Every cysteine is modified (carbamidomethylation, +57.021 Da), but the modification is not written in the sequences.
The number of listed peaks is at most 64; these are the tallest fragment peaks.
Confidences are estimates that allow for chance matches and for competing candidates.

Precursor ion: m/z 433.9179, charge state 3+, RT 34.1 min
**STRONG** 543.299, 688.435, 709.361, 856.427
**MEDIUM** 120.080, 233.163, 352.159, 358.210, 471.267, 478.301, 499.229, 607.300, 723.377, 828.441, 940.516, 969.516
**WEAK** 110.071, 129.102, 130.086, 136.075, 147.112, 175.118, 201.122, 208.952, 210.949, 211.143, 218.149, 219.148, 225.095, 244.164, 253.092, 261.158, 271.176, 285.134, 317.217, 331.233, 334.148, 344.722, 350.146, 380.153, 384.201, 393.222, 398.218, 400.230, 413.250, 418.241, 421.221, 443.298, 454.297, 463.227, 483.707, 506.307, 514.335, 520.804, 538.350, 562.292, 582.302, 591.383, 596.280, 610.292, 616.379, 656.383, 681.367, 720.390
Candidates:
- IFVDHPLFLAK - high, 99%
Mass error: -5.2 ppm
Intensity explained: 59%
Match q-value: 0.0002
Precursor neutral mass: 1298.732 Da
Order not shown by the fragments: I1-F2
Fragment ions:
110.071: immonium H
120.080: immonium F
129.102: y1-H2O
130.086: y1-NH3
147.112: y1
201.122: y2-NH3
211.143: int(PL)
218.149: y2
225.095: int(DH-CO)
233.163: a2
253.092: int(DH)
261.158: b2
331.233: y3
344.722: y6^2+
350.146: int(DHP)
352.159: int(VDH)
358.210: int(PLF)
413.250: y7^2+
463.227: int(DHPL)
478.301: y4
499.229: int(FVDH)
591.383: y5
681.367: a6
688.435: y6
709.361: b6
940.516: y8
969.516: b8

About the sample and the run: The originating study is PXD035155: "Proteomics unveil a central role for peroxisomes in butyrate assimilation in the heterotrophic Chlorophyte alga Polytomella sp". Organism of origin: Polytomella sp. SAG 198.80. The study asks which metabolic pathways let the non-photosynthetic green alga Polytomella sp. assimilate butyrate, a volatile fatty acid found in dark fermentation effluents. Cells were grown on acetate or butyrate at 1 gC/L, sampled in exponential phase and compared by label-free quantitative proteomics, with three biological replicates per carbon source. Conditions of this sample: strain: SAG 198.80; material: cells; medium: HAP medium with acetate (1 gC/L); time: exponential growth phase. Proteins were proteolysed with trypsin. Tandem mass spectra were obtained on Q Exactive HF.